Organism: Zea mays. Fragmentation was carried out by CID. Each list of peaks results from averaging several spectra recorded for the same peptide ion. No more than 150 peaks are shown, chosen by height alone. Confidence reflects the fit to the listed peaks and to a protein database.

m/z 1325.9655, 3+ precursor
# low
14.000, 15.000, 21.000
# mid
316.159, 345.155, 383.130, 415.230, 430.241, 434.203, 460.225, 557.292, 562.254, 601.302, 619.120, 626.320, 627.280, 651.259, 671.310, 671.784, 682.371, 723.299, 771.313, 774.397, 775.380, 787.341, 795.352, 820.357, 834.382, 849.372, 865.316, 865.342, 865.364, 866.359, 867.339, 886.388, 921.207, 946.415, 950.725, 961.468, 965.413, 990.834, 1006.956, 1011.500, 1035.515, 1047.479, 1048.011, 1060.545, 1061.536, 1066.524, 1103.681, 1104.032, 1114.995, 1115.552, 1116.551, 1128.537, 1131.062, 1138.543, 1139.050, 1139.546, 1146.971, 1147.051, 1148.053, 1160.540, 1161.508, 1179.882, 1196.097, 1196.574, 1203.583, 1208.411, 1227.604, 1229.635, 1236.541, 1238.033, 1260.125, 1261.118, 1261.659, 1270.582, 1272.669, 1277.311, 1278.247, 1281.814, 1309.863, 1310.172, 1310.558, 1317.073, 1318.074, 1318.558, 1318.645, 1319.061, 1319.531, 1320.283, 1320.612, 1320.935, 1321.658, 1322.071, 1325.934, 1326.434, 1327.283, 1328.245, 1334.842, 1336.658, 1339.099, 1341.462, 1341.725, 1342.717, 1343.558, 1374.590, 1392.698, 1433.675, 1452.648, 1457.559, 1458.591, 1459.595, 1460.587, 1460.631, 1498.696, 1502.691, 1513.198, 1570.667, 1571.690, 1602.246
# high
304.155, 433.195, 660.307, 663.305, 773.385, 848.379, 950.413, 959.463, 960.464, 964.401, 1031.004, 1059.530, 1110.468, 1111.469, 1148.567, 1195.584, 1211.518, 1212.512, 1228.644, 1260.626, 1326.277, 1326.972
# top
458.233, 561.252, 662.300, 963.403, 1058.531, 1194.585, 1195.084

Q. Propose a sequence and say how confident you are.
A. LC(+57.02)ALPAFWVGLLYDEESLQSILDMTFDWTQEER [99%]

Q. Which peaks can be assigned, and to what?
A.
y2: 304.155
PAF internal: 316.159
b3: 345.155
a4: 430.241
y3: 433.195
y3 iso1: 434.203
b4: 458.233
y4: 561.252
y4 iso1: 562.254
PAFWV internal: 601.302
b6: 626.320
y5: 662.300
y5 iso1: 663.305
y10++: 671.784
b7: 773.385
b7 iso1: 774.397
y6: 848.379
y6 iso1: 849.372
b8: 959.463
b8 iso1: 960.464
b8 iso2: 961.468
y7: 963.403
y7 iso1: 964.401
y7 iso2: 965.413
b9: 1058.531
b9 iso1: 1059.530
b9 iso2: 1060.545
b9 iso3: 1061.536
y8: 1110.468
y8 iso1: 1111.469
b10: 1115.552
b10 iso1: 1116.551
y9: 1211.518
y9 iso1: 1212.512
b11: 1228.644
b11 iso1: 1229.635
y20++: 1236.541
y21++: 1318.074
y21++ iso1: 1318.558
y21++ iso2: 1319.061
prec-NH3+++: 1320.283
prec-NH3+++ iso1: 1320.612
prec-NH3+++ iso2: 1320.935
prec+++: 1325.934
prec+++ iso1: 1326.277
b12: 1341.725
b12 iso1: 1342.717
y22++: 1374.590
y11: 1457.559
y12: 1570.667
y12 iso1: 1571.690
y26++: 1602.246

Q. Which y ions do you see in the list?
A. y2, y3, y4, y5, y6, y7, y8, y9, y10, y11, y12, y20, y21, y22 and y26.

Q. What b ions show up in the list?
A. b3, b4, b6, b7, b8, b9, b10, b11 and b12.